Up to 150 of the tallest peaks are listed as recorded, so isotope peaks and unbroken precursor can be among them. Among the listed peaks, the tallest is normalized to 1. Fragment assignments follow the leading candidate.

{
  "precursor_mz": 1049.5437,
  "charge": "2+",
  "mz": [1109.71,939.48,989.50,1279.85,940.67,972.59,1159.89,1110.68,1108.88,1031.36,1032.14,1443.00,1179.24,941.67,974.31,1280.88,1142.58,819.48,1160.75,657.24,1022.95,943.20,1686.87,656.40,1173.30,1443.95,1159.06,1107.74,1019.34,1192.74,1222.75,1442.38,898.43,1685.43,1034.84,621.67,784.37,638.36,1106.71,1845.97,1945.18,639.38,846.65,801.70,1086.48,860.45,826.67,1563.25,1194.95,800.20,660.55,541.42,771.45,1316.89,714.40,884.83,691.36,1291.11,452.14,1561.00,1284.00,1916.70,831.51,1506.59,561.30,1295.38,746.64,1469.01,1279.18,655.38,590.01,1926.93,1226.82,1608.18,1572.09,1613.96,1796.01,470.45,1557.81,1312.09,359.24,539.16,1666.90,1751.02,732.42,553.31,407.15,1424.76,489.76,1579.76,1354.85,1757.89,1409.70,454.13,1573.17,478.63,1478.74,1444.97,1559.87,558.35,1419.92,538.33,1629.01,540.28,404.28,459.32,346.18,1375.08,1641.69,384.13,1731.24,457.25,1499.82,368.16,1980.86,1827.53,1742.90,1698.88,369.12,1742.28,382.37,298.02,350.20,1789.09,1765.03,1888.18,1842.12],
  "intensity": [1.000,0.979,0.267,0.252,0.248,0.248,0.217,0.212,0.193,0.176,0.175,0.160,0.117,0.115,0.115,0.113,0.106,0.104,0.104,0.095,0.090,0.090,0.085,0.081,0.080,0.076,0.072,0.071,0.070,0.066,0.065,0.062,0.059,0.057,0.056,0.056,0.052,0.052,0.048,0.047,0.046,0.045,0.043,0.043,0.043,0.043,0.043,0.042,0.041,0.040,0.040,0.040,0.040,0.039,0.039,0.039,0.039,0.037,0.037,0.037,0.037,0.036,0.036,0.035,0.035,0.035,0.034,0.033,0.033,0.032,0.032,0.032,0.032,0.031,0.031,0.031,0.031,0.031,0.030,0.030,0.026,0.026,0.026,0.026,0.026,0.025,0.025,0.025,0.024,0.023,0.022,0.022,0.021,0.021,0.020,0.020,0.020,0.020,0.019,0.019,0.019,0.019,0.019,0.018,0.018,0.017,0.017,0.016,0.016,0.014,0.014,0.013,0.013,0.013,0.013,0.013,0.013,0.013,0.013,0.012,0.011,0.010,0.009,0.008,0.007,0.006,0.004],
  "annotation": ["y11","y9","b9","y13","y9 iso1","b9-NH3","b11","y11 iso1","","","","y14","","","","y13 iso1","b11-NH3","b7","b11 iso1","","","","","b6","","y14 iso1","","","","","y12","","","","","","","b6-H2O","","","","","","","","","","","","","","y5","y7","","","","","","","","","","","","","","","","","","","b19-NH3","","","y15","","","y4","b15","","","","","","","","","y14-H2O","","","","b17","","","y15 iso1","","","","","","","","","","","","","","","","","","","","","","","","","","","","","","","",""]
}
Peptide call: VLAENEYGIGLPAETAESVK[Label:13C(6)15N(2)] (confidence 99%)
PTMs: a heavy SILAC label on K20
Formula: C86[13C]6H148N20[15N]2O33
Calculated mass: 2097.0721 Da
Error: +0.3 ppm
Backbone bonds with an ion: 10 of 19
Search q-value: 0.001
Taxon: Mus musculus
Neutral mass: 2097.073 Da

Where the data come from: The sample is from Mus musculus. Sample conditions: strain: C2; material: myotubes; treatment: electrical pulse stimulation 4 h; time: differentiation day 4; extract: streptavidin pull-down of biotinylated proteins; mixed conditions: BirA* control, BirA*-FLNc d18-21 with biotin, BirA*-FLNc d18-21 without biotin. Proteins were proteolysed with trypsin. Note that the instrument was LTQ Orbitrap Elite. Fragment m/z values are accurate only to about 0.5.